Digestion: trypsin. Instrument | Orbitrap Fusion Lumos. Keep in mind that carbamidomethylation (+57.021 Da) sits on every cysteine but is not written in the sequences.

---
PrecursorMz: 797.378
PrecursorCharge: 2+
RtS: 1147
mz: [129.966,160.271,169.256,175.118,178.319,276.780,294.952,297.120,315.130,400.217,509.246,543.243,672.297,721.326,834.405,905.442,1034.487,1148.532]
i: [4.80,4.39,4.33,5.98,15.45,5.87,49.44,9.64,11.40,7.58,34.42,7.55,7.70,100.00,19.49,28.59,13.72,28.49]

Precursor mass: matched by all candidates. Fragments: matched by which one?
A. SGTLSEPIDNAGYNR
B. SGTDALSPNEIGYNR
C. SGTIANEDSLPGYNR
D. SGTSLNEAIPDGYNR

D, SGTSLNEAIPDGYNR.

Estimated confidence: near certain, 99%
Assignments:
175.118 y1
315.130 b4-H2O
509.246 y4
543.243 b6-NH3
721.326 y6
834.405 y7
905.442 y8
1034.487 y9
1148.532 y10